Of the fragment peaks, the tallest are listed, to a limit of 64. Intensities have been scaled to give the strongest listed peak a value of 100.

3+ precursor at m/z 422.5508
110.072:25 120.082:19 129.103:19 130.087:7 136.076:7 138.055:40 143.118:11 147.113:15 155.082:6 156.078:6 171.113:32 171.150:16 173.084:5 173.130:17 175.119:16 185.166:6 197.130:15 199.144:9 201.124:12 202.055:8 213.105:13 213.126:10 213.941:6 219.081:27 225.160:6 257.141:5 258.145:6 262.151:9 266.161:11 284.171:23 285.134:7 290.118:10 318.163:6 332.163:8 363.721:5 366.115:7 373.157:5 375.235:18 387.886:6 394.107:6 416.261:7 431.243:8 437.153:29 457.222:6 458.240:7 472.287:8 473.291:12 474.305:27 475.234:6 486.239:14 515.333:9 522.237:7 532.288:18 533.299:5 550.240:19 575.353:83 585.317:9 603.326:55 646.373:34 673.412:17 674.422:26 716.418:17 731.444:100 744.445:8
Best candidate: AM[+15.9949]AM[+15.9949]LIATFHK [almost certain]
Chemical formula: C56H92N14O15S2; Backbone bonds with an ion: 9 of 10; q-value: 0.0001
Fragment ions: [(110.072, "H immonium"), (120.082, "F immonium"), (129.103, "y1-H2O"), (130.087, "y1-NH3"), (147.113, "y1"), (155.082, "b2-CH4SO"), (219.081, "b2"), (266.161, "y2-H2O"), (284.171, "y2"), (290.118, "b3"), (332.163, "int(AM[+15.9949]L)"), (366.115, "int(M[+15.9949]AM[+15.9949])"), (373.157, "b4-CH4SO"), (431.243, "y3"), (437.153, "b4"), (457.222, "int(ATFH)"), (486.239, "b5-CH4SO"), (532.288, "y4"), (550.240, "b5"), (585.317, "y5-H2O"), (603.326, "y5"), (716.418, "y6")]
Likely co-fragmented peptide: IGVTVLSR [z=2] - b2 171.113, y1 175.119, y2 262.151, y3 375.235, y4 474.305, y5 575.353, y6 674.422, y7 731.444

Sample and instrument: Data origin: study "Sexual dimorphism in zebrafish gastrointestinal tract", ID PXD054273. The sample originates from Danio rerio. Conditions of this sample: material: gastrointestinal tract. Peptides were generated by digestion with trypsin. Fragment spectra were generated by HCD and measured on Q Exactive HF.